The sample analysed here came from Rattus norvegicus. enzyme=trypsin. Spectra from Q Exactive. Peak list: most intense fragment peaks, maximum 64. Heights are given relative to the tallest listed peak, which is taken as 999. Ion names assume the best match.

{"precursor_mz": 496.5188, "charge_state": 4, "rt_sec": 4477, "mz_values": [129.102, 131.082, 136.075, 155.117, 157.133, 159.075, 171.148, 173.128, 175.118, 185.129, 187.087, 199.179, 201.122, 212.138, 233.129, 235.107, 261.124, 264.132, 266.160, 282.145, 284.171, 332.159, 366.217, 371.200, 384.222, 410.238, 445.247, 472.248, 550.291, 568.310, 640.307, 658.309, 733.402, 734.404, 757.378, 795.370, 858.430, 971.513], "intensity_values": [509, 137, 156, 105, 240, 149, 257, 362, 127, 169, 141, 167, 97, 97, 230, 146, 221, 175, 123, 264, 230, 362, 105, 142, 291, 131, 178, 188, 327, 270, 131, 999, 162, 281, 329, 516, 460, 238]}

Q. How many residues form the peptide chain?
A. Residues: 19.

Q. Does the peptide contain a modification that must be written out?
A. No, none.

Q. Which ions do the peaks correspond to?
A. 284.171 is y2 +HK | 371.200 is y3 +S | 472.248 is y4 +T | 658.309 is y6 +GE | 757.378 is y7 +V | 858.430 is y8 +T | 971.513 is y9 +L | 159.075 is b2 +GT | 384.222 is b4 +KP | 568.310 is b6 +PS | 129.102 is y1-18 | 266.160 is y2-18 | 640.307 is y6-18 | 366.217 is b4-18 | 550.291 is b6-18 | 131.082 is a2 | 157.133 is int. AI-28 | 173.128 is int. TV-28 | 185.129 is int. AI | 201.122 is int. TV | 233.129 is int. PY-28 | 235.107 is int. YA | 261.124 is int. PY | 264.132 is int. PPS-18 | 282.145 is int. PPS | 332.159 is int. PYA | 410.238 is int. KPPS | 136.075 is imm Y

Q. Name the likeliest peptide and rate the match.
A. GTKPPSPYAILTVGETSHK
Assignment confidence: very strong